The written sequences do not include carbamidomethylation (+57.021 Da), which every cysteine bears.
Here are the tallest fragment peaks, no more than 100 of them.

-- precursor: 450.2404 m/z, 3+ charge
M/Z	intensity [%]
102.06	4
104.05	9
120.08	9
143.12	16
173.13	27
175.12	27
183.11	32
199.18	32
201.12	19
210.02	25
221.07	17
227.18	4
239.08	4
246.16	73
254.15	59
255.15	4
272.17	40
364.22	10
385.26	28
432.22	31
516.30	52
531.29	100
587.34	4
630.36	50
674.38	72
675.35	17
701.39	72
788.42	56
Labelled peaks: [(175.12, "y1"), (272.17, "y2"), (385.26, "y3"), (516.30, "y4"), (587.34, "y5"), (675.35, "b5"), (255.15, "y2-NH3"), (102.06, "imm. E"), (104.05, "imm. M"), (120.08, "imm. F")]
Assignment: FRELESAMLPR, 99%
PTMs: none | Mass error: +1.8 ppm | Bonds covered: 6 of 10 | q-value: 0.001 | Protein match: NLPA lipoprotein (plpB, Q88CL5) | Location: 171-181 | Measured neutral mass: 1347.699 Da | Order not shown by the fragments: F1-E5

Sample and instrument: Species: Pseudomonas putida KT2440. Recorded for this sample: strain: PaW85 (KT2440 isogenic); material: whole cells; genotype: wild type; medium: M9 glucose + casamino acids; time: mid-log phase. Proteins were proteolysed with trypsin. Spectra were acquired on LTQ Orbitrap XL.